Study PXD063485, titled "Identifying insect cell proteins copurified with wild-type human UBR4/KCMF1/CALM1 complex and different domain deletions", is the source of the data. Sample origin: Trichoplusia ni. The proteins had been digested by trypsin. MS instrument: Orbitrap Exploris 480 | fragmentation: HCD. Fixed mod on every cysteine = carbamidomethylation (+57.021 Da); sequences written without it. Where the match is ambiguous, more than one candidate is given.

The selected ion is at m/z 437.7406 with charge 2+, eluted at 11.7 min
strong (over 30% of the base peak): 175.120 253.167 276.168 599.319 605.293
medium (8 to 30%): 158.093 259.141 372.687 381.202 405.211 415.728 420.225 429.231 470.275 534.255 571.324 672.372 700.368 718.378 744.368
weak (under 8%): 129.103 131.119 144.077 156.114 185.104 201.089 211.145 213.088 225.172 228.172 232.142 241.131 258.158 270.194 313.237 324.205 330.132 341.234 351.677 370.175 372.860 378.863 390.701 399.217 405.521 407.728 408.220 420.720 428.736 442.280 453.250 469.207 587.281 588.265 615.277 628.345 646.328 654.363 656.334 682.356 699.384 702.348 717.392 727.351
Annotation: 175.120 (y1) | 276.168 (y2) | 405.211 (y3) | 534.255 (y4) | 605.293 (y5) | 381.202 (y6²⁺) | 270.194 (b2) | 341.234 (b3) | 470.275 (b4) | 599.319 (b5) | 700.368 (b6) | 158.093 (y1-NH3) | 258.158 (y2-H2O) | 259.141 (y2-NH3) | 587.281 (y5-H2O) | 588.265 (y5-NH3) | 744.368 (y6-NH3) | 372.687 (y6-NH3²⁺) | 253.167 (b2-NH3) | 324.205 (b3-NH3) | 453.250 (b4-NH3) | 682.356 (b6-H2O) | 313.237 (a3) | 442.280 (a4) | 571.324 (a5) | 672.372 (a6) | 428.736 (p-H2O²⁺) | 429.231 (p-NH3²⁺) | 201.089 (AE internal) | 330.132 (AEE internal)
Proposed peptide: LRAEETR
Probability: 99%
Lower-ranked matches: none close
Modified residues: none
Share of listed intensity explained: 82%
Protein match: Transcriptional repressor p66-alpha-like (LOC113506359, A0A7E5WXV9)
Location: 166-172
Taxon: Trichoplusia ni
Observed mass: 873.467 Da
Residues whose order the peaks leave open: none